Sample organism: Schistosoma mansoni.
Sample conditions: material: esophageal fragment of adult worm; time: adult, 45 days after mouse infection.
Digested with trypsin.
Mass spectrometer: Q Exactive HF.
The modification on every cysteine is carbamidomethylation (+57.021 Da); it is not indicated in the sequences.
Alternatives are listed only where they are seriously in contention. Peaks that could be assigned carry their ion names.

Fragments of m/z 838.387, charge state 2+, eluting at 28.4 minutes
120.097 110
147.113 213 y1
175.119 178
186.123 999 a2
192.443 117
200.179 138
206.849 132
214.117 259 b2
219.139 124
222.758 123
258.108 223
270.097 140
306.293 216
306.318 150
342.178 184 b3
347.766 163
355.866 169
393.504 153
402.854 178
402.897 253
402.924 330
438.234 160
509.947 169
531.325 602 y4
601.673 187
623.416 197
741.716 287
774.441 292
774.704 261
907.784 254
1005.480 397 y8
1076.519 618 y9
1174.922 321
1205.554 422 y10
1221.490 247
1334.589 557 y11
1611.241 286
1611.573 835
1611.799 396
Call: NVQEEATEEDIRDK (0.99)
Modified residues: none
Formula: C67H110N20O30
Matched intensity: 38%
Protein match: RNA-binding protein 8A (G4VF55)
Position in protein: 43-56
Taxon: Schistosoma mansoni
Order taken from the database: N1-V2, T7-D10, I11-D13